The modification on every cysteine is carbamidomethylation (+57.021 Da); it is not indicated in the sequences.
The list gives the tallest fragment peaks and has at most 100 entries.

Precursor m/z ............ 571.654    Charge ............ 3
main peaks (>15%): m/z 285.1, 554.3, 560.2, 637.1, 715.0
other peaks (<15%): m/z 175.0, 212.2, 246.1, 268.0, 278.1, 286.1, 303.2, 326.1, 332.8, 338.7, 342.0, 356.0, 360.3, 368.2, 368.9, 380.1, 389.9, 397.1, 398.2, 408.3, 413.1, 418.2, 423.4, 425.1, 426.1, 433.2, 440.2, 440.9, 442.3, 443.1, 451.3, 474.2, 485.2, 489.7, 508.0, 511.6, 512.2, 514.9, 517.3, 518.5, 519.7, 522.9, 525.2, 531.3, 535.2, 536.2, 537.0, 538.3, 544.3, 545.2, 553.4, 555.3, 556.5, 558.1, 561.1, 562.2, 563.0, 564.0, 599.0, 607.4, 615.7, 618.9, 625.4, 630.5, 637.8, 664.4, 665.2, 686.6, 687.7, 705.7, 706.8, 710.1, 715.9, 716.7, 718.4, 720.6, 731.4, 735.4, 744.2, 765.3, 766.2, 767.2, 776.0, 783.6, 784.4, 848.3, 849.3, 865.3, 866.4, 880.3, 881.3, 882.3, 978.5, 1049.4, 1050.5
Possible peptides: {"FHGVPLDVLAFVDRK": "secure"}
Modifications: none
Molecular formula: C81H125N21O20
Explained intensity: 42%
Bonds covered: 9 of 14
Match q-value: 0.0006
Fragment ions: b2 at 285.1 | y2 at 303.2 | b6 2+ at 326.1 | y6 2+ at 368.2 | y3 at 418.2 | y11 3+ or y7 2+ at 425.1 | b8 2+ at 433.2 | b9 2+ at 489.7 | y4 at 517.3 | b10 2+ at 525.2 | b11 2+ at 599.0 | y11 2+ at 637.1 | y5 at 664.4 | y5 isotope at 665.2 | y13 2+ at 715.0 | y6-NH3 at 718.4 | y6 at 735.4 | b8 at 865.3 | b8 isotope at 866.4

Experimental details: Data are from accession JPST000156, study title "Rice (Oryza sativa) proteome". Species of origin: Oryza sativa. Protease used: trypsin. Mass spectrometer: LTQ Orbitrap. Expect fragment mass errors of up to 0.5 m/z.